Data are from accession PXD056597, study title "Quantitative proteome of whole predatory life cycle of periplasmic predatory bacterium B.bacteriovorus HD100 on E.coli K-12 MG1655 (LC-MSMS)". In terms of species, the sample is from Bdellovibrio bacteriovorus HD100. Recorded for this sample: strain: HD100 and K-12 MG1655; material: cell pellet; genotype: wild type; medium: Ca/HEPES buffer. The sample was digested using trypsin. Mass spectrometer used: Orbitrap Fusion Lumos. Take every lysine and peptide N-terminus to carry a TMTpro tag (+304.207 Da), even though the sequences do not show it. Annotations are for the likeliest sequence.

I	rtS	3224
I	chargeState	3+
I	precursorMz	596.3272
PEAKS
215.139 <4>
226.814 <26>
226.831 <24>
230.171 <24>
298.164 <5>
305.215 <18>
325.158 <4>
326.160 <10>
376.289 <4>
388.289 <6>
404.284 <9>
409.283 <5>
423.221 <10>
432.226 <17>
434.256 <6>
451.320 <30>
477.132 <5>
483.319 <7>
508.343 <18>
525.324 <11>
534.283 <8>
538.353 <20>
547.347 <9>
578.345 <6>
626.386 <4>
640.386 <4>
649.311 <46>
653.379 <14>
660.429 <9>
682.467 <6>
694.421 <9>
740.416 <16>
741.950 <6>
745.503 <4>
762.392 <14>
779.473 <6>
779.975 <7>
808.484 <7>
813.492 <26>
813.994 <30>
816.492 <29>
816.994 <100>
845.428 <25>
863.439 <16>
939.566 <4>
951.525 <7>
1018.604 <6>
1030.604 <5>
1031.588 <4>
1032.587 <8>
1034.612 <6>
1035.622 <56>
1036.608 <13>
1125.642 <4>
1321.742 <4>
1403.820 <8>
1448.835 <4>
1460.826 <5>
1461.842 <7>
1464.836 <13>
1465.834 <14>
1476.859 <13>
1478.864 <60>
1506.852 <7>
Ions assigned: 451.320 is y1 | 538.353 is y2 | 653.379 is y3 | 740.416 is y4 | 534.283 is b2 | 649.311 is b3 | 762.392 is b4 | 863.439 is b5 | 845.428 is b5-H2O | 305.215 is intact tag
What it could be:
1. DNDITLASDSK, 99%
Modified residues: only the fixed ones
Molecular formula: C63[13C]14H129N15[15N]4O28
Monoisotopic mass: 1785.9606 Da
Precursor error: -0.4 ppm
Source protein: CUB domain-containing protein (Bd1137, Q6MNU6)
Protein positions: 591-601
Measured neutral mass: 1785.960 Da